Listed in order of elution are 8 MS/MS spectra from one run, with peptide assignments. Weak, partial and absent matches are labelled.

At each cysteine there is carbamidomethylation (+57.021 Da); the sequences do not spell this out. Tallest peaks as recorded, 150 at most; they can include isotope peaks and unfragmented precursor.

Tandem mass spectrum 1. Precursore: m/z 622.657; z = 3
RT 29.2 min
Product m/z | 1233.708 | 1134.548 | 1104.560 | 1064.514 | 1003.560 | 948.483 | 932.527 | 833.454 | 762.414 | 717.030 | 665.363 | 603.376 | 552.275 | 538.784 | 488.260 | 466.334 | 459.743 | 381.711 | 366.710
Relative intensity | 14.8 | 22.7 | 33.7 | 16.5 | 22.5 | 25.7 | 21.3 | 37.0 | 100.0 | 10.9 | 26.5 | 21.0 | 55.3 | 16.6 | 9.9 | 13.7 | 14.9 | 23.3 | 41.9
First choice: IRPVHEADGEPLFETR - 90%
Chemical formula: C82H128N24O26; Calculated mass: 1864.9432 Da; Matched intensity: 71%; Cleavages seen: 7 of 15; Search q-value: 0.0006
Fragment annotation: 552.275: y4 | 665.363: y5 | 762.414: y6 | 381.711: y6 2+ | 948.483: y8 | 1134.548: y10 | 603.376: b5 | 366.710: b6 2+ | 459.743: b8 2+ | 488.260: b9 2+ | 1104.560: b10

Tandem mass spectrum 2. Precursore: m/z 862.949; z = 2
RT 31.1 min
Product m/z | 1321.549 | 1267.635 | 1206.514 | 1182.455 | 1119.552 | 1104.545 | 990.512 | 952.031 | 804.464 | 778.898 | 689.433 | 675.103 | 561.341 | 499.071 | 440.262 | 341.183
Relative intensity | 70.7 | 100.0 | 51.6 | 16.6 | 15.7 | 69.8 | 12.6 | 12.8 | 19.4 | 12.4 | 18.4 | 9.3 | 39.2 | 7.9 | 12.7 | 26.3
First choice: AVSTVYNGEDKPGFLK - 90%
Chemical formula: C78H121N19O25; Calculated mass: 1723.8781 Da; Matched intensity: 41%; Cleavages seen: 4 of 15; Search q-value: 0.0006
Fragment annotation: 561.341: y5 | 689.433: y6 | 804.464: y7 | 1267.635: y11 | 341.183: b4-H2O

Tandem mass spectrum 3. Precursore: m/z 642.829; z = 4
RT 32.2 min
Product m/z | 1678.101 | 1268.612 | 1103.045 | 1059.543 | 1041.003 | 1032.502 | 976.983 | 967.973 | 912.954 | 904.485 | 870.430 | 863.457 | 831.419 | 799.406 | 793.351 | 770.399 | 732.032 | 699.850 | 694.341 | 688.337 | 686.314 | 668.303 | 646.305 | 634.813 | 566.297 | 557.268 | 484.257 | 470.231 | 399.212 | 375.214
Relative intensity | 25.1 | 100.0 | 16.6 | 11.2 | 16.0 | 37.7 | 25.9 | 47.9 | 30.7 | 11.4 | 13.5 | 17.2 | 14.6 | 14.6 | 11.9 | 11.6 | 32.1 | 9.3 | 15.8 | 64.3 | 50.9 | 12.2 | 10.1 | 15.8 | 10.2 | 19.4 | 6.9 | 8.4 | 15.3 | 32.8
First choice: NFLIQQYAGHKPSVDAIESAHDK - 99%
Chemical formula: C114H174N32O36; Calculated mass: 2567.2769 Da; Matched intensity: 64%; Cleavages seen: 11 of 22; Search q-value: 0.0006
Fragment annotation: 470.231: y4 | 557.268: y5 | 686.314: y6 | 799.406: y7 | 870.430: y8 | 1268.612: y12 | 634.813: y12 2+ | 831.419: y16 2+ | 912.954: y17 2+ | 976.983: y18 2+ | 1041.003: y19 2+ | 694.341: y19 3+ | 732.032: y20 3+ | 668.303: y6-H2O | 967.973: y18-H2O 2+ | 1032.502: y19-NH3 2+

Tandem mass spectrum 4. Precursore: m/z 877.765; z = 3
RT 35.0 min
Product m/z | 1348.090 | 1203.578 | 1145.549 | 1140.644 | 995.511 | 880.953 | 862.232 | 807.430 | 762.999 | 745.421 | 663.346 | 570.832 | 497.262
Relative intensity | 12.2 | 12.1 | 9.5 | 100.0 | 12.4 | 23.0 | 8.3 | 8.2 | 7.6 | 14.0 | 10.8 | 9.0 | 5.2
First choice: LNDWNEVM[Oxidation]EESKPGPLLTTQSAR - 60% or none of these - 40%
Fragment annotation: 663.346: y6 | 1140.644: y11 | 570.832: y11 2+ | 807.430: y15 2+ | 880.953: y16 2+

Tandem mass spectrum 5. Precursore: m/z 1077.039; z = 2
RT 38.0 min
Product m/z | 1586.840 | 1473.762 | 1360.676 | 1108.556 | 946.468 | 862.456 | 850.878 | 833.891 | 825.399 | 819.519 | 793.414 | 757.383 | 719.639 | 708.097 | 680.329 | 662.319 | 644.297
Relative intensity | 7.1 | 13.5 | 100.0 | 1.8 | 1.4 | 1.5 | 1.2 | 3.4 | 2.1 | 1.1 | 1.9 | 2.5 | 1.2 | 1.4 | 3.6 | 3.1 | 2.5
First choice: SQYSTLLPQGSESTLTDAVR - 60% or none of these - 40%
Fragment annotation: 1360.676: y13 | 1473.762: y14 | 1586.840: y15 | 680.329: b6 | 793.414: b7 | 662.319: b6-H2O

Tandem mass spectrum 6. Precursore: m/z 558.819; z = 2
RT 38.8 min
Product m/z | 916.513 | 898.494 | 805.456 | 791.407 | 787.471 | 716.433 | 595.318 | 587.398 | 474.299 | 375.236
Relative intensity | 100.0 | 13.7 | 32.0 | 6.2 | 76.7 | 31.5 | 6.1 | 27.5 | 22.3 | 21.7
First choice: SLEAELVSLR - 99%
Chemical formula: C48H85N13O17; Calculated mass: 1115.6186 Da; Matched intensity: 72%; Cleavages seen: 4 of 9; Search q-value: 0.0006
Fragment annotation: 375.236: y3 | 716.433: y6 | 787.471: y7 | 916.513: y8 | 898.494: y8-H2O

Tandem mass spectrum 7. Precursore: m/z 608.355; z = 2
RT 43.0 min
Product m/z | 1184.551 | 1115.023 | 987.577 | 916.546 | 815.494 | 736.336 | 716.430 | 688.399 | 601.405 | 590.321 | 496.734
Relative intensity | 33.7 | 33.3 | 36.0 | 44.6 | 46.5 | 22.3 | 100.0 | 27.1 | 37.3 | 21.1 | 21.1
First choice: DLATVDSILLR - 99%
Chemical formula: C53H94N14O18; Calculated mass: 1214.6871 Da; Matched intensity: 62%; Cleavages seen: 5 of 10; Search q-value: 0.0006
Fragment annotation: 601.405: y5 | 716.430: y6 | 815.494: y7 | 916.546: y8 | 987.577: y9

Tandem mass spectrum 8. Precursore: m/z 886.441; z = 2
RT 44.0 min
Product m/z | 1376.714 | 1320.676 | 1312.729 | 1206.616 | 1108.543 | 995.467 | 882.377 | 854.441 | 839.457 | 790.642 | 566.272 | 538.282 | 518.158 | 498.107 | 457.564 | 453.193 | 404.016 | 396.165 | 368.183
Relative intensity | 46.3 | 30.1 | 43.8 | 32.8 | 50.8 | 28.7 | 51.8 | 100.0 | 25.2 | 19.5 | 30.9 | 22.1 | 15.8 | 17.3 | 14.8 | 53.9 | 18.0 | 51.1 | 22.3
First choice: [Gln->pyro-Glu]-QFHGLSNDILM[Oxidation]QLEK - 90%
Chemical formula: C78H122N20O25S; Calculated mass: 1770.8611 Da; Matched intensity: 69%; Cleavages seen: 6 of 14; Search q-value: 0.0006
Fragment annotation: 1206.616: y10 | 1376.714: y12 | 396.165: b3 | 453.193: b4 | 566.272: b5 | 882.377: b8 | 995.467: b9 | 1108.543: b10 | 538.282: a5 | 854.441: precursor-CH4SO 2+

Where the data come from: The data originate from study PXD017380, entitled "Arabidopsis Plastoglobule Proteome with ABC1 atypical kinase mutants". Organism(s): Arabidopsis thaliana. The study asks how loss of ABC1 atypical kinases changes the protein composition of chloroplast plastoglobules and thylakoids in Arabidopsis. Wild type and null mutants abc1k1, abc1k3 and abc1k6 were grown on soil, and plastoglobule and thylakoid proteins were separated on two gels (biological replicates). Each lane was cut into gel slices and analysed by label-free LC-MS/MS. Sample conditions: strain: Col-0; time: 2.5 weeks growth; medium: soil, 16 hour photoperiod. Enzyme: trypsin. Recorded on Q Exactive.